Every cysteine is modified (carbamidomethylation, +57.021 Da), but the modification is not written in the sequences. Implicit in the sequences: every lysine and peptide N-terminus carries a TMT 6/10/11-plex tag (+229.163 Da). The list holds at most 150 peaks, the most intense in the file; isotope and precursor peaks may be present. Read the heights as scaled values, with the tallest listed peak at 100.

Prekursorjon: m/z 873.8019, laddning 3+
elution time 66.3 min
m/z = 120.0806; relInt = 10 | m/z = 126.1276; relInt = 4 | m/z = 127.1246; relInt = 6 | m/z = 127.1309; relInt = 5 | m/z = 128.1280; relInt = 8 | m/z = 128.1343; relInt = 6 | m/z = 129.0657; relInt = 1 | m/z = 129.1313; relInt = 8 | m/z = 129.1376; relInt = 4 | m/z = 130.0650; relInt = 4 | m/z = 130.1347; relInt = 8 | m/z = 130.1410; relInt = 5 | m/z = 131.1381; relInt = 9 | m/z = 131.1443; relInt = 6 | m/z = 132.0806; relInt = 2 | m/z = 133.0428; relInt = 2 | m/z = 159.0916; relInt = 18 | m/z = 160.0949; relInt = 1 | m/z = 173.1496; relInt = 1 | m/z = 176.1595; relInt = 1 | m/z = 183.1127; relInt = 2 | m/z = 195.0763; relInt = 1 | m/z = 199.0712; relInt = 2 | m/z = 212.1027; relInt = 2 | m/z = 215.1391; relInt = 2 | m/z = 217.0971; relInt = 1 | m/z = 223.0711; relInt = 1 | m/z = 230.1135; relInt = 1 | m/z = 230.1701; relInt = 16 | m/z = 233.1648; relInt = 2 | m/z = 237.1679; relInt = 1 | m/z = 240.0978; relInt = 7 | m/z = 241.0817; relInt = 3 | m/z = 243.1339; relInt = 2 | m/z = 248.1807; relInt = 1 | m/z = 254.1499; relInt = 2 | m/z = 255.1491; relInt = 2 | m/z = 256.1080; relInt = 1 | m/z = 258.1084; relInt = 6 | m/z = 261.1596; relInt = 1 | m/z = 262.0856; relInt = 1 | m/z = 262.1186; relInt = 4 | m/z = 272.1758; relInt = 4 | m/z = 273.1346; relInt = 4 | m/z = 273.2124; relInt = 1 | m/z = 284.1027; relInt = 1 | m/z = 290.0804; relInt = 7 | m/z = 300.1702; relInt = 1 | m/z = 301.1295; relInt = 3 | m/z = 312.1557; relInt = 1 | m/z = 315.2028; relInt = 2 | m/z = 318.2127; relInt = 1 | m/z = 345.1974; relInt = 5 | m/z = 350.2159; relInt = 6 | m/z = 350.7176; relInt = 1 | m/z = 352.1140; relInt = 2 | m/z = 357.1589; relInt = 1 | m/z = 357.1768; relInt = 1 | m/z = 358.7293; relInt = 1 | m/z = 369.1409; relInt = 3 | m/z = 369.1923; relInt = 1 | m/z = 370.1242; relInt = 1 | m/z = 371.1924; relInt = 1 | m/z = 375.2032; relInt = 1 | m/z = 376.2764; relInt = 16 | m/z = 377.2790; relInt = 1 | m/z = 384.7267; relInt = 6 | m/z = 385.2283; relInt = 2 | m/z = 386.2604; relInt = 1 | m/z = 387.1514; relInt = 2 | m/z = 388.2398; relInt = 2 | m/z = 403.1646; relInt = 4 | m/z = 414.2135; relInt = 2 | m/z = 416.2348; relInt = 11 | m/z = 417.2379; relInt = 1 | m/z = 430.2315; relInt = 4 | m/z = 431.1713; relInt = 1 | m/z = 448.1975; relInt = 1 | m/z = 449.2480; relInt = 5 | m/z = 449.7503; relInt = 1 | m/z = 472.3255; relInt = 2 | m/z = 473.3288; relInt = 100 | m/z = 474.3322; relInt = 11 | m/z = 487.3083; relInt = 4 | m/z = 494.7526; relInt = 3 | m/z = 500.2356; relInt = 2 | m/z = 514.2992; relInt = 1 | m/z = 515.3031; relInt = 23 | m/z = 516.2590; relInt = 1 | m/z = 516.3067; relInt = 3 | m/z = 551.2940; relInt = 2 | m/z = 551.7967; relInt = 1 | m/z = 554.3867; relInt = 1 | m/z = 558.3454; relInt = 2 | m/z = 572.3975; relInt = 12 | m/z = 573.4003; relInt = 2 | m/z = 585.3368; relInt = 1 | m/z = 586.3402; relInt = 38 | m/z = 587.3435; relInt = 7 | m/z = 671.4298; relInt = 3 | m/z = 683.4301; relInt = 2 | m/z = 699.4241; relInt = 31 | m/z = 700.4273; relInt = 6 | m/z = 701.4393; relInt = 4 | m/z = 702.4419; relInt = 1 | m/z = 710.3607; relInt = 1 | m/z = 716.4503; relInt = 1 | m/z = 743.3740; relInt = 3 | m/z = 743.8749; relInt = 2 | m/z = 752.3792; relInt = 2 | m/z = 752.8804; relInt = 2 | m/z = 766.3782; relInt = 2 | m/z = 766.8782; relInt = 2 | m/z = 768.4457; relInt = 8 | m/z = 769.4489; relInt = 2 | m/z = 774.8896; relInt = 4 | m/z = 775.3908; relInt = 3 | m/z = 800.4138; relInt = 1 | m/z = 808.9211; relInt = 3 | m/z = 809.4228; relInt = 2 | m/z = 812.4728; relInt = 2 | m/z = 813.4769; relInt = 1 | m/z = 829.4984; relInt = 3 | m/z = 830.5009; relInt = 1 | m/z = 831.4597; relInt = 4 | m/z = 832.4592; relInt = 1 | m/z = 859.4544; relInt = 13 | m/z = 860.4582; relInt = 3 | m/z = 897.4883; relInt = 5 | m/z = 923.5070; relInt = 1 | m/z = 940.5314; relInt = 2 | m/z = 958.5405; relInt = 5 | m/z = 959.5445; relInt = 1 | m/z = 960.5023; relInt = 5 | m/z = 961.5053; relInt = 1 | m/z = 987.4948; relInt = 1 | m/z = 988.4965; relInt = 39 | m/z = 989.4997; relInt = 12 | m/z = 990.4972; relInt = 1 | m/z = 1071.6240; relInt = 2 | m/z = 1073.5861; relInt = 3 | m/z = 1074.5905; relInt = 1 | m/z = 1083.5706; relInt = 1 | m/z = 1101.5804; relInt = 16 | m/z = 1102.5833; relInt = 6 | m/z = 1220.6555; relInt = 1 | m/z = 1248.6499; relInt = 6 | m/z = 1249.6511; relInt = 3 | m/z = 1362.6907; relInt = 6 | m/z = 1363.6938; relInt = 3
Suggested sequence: DAVALCELFNWLEQEVPK (99%)
Modifications: only the fixed ones
Calculated mass: 2618.3820 Da
Error: +0.7 ppm
Cleavages seen: 17 of 17
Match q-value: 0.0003
Neutral mass: 2618.384 Da
Annotation: 473.3288 [y2], 988.4965 [b7], 586.3402 [b4], 699.4241 [b5], 515.3031 [b3], 159.0916 [W immonium], 376.2764 [y1], 1101.5804 [b8], 230.1701 [whole tag], 859.4544 [b6], 989.4997 [b7 iso1], 572.3975 [y3], 416.2348 [b2], 474.3322 [y2 iso1], 120.0806 [F immonium], 131.1381 [tag reporter], 129.1313 [tag reporter], 130.1347 [tag reporter], 128.1280 [tag reporter], 290.0804 [internal CE], 240.0978 [internal EQ-H2O], 587.3435 [b4 iso1], 127.1246 [tag reporter], 1102.5833 [b8 iso1], 1248.6499 [b9], 700.4273 [b5 iso1], 258.1084 [internal EQ], 1362.6907 [b10], 128.1343 [tag reporter], 131.1443 [tag reporter], 345.1974 [b1], 127.1309 [tag reporter], 958.5405 [y6], 130.1410 [tag reporter], 960.5023 [a7], 701.4393 [y4], 129.1376 [tag reporter], 262.1186 [internal FN], 273.1346 [internal NW-CO], 831.4597 [a6], 487.3083 [a3], 126.1276 [tag reporter], 403.1646 [internal LCE], 272.1758 [internal WL-CO], 301.1295 [internal NW], 1363.6938 [b10 iso1], 369.1409 [internal EQE-H2O], 829.4984 [y5], 516.3067 [b3 iso1], 671.4298 [a5], 1249.6511 [b9 iso1], 1073.5861 [a8], 860.4582 [b6 iso1], 388.2398 [a2], 243.1339 [internal EL], 812.4728 [y5-NH3], 414.2135 [internal NWL], 215.1391 [internal EL-CO], 133.0428 [C(cam) immonium], 683.4301 [y4-H2O], 1071.6240 [y7], 558.3454 [a4], 387.1514 [internal EQE], 233.1648 [internal LF-CO], 940.5314 [y6-H2O], 573.4003 [y3 iso1], 500.2356 [internal LEQE], 1220.6555 [a9], 160.0949 [W immonium iso1], 448.1975 [internal FNW], 371.1924 [internal LEQ], 554.3867 [y3-H2O], 230.1135 [internal EQ-CO], 990.4972 [b7 iso2], 237.1679 [y2++], 300.1702 [internal WL], 961.5053 [a7 iso1], 959.5445 [y6 iso1], 377.2790 [y1 iso1], 357.1768 [internal QEV], 702.4419 [y4 iso1], 1074.5905 [a8 iso1], 261.1596 [internal LF], 832.4592 [a6 iso1], 830.5009 [y5 iso1], 417.2379 [b2 iso1], 262.0856 [internal CE-CO], 375.2032 [internal LFN], 813.4769 [y5-NH3 iso1], 1083.5706 [b8-H2O]

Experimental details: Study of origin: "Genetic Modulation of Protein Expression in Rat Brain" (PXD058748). Sample organism: Rattus norvegicus. Experimental condition: material: whole brain. The proteins had been digested by trypsin. The fragmentation method was HCD, and the measurements were made on Orbitrap Fusion.